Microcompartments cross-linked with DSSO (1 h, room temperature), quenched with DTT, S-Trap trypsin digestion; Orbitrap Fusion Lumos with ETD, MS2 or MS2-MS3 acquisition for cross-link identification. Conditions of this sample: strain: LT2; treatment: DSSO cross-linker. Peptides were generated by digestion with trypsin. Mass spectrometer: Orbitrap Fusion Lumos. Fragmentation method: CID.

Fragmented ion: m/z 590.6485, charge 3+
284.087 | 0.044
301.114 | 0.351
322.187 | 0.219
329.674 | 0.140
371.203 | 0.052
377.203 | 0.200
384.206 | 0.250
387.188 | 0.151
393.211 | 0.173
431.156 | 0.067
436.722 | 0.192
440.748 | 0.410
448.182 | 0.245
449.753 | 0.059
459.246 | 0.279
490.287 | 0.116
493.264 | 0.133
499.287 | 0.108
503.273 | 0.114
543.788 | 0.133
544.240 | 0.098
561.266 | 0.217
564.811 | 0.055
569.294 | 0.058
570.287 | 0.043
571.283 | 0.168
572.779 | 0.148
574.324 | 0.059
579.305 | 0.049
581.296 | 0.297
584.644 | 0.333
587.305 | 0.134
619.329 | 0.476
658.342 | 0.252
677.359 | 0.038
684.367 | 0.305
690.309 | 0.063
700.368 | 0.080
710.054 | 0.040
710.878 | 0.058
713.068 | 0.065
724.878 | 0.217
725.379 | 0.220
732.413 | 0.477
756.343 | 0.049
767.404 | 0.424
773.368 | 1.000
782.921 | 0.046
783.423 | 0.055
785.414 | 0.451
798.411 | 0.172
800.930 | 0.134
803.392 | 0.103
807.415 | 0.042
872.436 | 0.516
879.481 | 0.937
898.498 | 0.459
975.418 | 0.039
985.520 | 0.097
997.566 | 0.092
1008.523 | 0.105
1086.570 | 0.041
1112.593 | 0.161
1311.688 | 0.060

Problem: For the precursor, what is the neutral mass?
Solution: M = (m/z − 1.00728) × 3 = 1768.924 Da.

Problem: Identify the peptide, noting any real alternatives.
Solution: RVDEALTLVDAQHFR
Confidence: 99%

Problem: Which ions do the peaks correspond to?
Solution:
- y2, 322.187
- y3, 459.246
- y4, 587.305
- y5, 658.342
- y5 2+, 329.674
- y6, 773.368
- y6 2+, 387.188
- y7, 872.436
- y7 2+, 436.722
- y8, 985.520
- y8 2+, 493.264
- y9, 1086.570
- y9 2+, 543.788
- y12 2+, 700.368
- y14 2+, 807.415
- b3, 371.203
- b5, 571.283
- b6, 684.367
- b7, 785.414
- b7 2+, 393.211
- b8, 898.498
- b8 2+, 449.753
- b9, 997.566
- b9 2+, 499.287
- b10, 1112.593
- b12, 1311.688
- b13 2+, 724.878
- b14 2+, 798.411
- y4-H2O, 569.294
- y6-NH3, 756.343
- b7-H2O, 767.404
- b7-H2O 2+, 384.206
- b8-H2O 2+, 440.748
- b9-H2O 2+, 490.287
- prec-H2O 3+, 584.644
- b13 2+ 13C, 725.379

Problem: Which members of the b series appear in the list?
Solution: b3, b5, b6, b7, b8, b9, b10, b12, b13 and b14.

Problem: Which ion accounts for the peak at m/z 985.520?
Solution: The annotation at m/z 985.520 is y8, which stands for the last 8 residues (LVDAQHFR), charge 1+.

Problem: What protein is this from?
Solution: Cobalt import ATP-binding protein CbiO (cbiO, Q05596, Salmonella typhimurium), residues 116 to 130; it is shared, with other genes numbering 33.

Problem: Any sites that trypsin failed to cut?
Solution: 1 missed: after R1.